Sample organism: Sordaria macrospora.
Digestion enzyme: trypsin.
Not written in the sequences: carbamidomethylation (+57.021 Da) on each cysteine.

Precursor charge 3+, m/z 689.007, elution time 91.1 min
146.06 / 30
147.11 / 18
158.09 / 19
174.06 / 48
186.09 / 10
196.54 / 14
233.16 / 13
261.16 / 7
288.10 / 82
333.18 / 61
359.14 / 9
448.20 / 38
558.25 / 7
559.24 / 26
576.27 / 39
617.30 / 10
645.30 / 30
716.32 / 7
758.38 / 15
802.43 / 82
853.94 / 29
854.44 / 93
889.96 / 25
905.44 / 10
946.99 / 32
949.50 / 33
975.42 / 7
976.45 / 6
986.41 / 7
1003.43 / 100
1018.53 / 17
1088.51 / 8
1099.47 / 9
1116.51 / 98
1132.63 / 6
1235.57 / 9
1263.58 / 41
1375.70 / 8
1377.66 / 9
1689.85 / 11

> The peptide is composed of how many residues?
It contains 17 residues.

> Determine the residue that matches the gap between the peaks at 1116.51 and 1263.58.
Taking the difference yields 147.07, in agreement with phenylalanine (F), residue mass 147.07.

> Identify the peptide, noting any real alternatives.
[+42.0106]-MNAPDRFELFLLQDGEK (0.99)

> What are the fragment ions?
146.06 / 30 ?
147.11 / 18 y1
158.09 / 19 int. NA-CO
174.06 / 48 b1
186.09 / 10 int. NA
196.54 / 14 ?
233.16 / 13 int. LF-CO
261.16 / 7 int. LF
288.10 / 82 b2
333.18 / 61 y3
359.14 / 9 b3
448.20 / 38 y4
558.25 / 7 y5-H2O
559.24 / 26 y5-NH3
576.27 / 39 y5
617.30 / 10 ?
645.30 / 30 int. PDRFE
716.32 / 7 ?
758.38 / 15 int. PDRFEL
802.43 / 82 y7
853.94 / 29 y14 2+
854.44 / 93 ?
889.96 / 25 ?
905.44 / 10 ?
946.99 / 32 ?
949.50 / 33 y8
975.42 / 7 ?
976.45 / 6 ?
986.41 / 7 b8-NH3
1003.43 / 100 b8
1018.53 / 17 ?
1088.51 / 8 ?
1099.47 / 9 ?
1116.51 / 98 b9
1132.63 / 6 ?
1235.57 / 9 ?
1263.58 / 41 b10
1375.70 / 8 ?
1377.66 / 9 ?
1689.85 / 11 y14-NH3

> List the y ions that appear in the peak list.
y1, y3, y4, y5, y7, y8 and y14.

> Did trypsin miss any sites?
Yes, 1; the enzyme did not cut after R6.

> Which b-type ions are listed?
b1, b2, b3, b8, b9 and b10.